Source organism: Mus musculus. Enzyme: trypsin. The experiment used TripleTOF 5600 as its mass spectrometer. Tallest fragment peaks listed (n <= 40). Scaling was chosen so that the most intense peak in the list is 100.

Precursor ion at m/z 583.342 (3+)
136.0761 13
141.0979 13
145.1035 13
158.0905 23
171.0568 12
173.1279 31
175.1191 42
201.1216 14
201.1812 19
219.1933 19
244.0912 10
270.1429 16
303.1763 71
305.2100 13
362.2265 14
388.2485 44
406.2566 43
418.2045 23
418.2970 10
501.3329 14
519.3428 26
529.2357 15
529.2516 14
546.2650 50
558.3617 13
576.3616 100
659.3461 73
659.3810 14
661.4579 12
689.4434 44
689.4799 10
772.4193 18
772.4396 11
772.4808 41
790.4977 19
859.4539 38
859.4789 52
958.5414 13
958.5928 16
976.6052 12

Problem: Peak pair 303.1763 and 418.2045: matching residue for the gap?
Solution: The spacing of 115.0282 matches aspartate (D), whose residue mass is 115.0269.

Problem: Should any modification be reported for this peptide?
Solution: Yes, the peptide carries an iTRAQ 8-plex tag on the N-terminus.

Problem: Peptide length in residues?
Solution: Peptide length = 14 residues.

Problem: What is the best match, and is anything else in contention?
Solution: {"[+304.2054]-TLGLTVSLIQDAGR": "high, 99%"}

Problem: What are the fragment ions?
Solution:
158.09 y1-17
173.13 internal-TV-28
175.12 y1
201.12 internal-TV
244.09 internal-QD
303.18 y3
305.21 tag ion
406.26 b1
418.20 y4
501.33 b2-18
519.34 b2
529.24 y5-17
546.27 y5
558.36 b3-18
576.36 b3
659.35 y6
661.46 a4
689.44 b4
772.44 y7
772.48 b5-18
790.50 b5
859.45 y8
958.54 y9
958.59 b7-18
976.61 b7